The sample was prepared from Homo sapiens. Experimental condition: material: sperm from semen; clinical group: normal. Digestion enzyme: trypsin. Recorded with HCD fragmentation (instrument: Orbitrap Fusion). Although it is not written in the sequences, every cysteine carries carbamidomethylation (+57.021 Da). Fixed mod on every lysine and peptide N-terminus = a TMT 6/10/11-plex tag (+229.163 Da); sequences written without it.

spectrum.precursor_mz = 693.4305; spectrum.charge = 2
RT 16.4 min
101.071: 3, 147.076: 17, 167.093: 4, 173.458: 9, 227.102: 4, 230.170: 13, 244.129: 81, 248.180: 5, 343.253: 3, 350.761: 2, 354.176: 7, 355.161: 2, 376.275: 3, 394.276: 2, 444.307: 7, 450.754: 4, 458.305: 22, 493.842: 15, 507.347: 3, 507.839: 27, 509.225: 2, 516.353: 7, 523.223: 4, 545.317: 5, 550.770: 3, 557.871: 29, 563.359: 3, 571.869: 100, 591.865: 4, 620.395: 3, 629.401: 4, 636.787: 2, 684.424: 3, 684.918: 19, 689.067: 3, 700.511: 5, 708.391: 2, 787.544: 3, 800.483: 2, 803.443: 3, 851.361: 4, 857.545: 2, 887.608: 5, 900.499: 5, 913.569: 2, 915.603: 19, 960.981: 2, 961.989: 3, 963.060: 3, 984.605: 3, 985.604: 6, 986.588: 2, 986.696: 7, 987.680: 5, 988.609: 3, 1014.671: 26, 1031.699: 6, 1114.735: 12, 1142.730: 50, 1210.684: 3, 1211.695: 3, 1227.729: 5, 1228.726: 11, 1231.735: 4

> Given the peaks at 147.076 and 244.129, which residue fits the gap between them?
Measured gap 97.053 versus residue mass 97.053: a match to proline (P).

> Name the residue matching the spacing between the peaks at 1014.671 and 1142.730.
The gap is 128.059, which matches glutamine (Q), residue mass 128.059.

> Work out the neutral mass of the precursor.
First m/z − 1.00728, then × 2: 1384.846 Da.

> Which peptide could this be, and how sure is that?
LKSQVQPQ
Match probability: 0.99

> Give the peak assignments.
147.076 y1, 244.129 y2, 343.253 b1, 700.511 b2, 787.544 b3, 915.603 b4, 458.305 b4^2+, 1014.671 b5, 507.839 b5^2+, 1142.730 b6, 571.869 b6^2+, 620.395 b7^2+, 227.102 y2-NH3, 354.176 y3-H2O, 355.161 y3-NH3, 563.359 b6-NH3^2+, 887.608 a4, 1114.735 a6, 684.424 prec-H2O^2+, 684.918 prec-NH3^2+, 101.071 imm. Q, 230.170 tag ion

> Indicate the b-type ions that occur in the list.
b1, b2, b3, b4, b5, b6 and b7.

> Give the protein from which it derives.
Lambda-crystallin homolog (CRYL1, Q9Y2S2), residues 312 to 319.